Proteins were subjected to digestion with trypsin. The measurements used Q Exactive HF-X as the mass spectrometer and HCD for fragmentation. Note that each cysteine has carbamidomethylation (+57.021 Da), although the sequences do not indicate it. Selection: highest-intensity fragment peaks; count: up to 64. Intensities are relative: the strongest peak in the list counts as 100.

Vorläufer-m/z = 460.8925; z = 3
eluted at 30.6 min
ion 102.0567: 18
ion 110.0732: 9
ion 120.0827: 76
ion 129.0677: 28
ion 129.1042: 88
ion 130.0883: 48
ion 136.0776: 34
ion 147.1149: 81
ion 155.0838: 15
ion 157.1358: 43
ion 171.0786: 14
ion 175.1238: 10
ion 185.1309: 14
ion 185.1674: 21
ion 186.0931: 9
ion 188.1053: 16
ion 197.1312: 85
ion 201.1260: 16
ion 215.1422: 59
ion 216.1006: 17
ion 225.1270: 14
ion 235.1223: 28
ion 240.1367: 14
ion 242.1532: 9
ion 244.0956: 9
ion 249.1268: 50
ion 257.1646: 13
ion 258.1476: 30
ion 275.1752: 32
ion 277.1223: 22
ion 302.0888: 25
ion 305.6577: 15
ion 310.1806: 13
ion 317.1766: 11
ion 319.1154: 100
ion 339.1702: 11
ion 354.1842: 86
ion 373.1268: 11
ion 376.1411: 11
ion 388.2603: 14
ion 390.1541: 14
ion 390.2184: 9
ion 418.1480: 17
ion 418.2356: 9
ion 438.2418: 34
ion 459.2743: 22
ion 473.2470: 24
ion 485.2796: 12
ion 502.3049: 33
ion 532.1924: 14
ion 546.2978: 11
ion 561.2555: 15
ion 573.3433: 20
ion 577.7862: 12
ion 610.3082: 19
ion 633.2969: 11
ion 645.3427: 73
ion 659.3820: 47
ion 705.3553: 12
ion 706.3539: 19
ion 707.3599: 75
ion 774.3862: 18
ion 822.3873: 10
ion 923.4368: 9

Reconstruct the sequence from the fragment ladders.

The neutral mass is 1379.656 Da for the 3+ precursor at m/z 460.8925.

The y ions, taken from the C-terminus, build up from water plus a proton (19.018):
y1 147.1149: +128.0971 = K
y2 310.1806: +163.0657 = Y
y3 473.2470: +163.0664 = Y
y4 610.3082: +137.0612 = H
y5 707.3599: +97.0517 = P
y6 822.3873: +115.0274 = D
y7 923.4368: +101.0495 = T
Difference between MH+ and the last y ion: 457.23 = residues not identified by this step

Sequence with mass gaps: <gap 457.23>TDPHYYK.

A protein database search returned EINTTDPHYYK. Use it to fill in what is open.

The gap of 457.23 is EINT, calculated 457.217.
Peptide mass: 1379.636 Da (calculated).

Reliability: near certain, 99%
Peak annotations: 129.1042 is y1-H2O+, 354.1842 is y5++, 147.1149 is y1+, 707.3599 is y5+, 215.1422 is a2+, 130.0883 is y1-NH3+, 136.0776 is imm Y, 473.2470 is y3+, 610.3082 is y4+, 102.0567 is a1+, 305.6577 is y4++, 561.2555 is y9-NH3++, 225.1270 is b2-H2O+, 310.1806 is y2+, 339.1702 is b3-H2O+, 822.3873 is y6+, 110.0732 is imm H, 923.4368 is y7+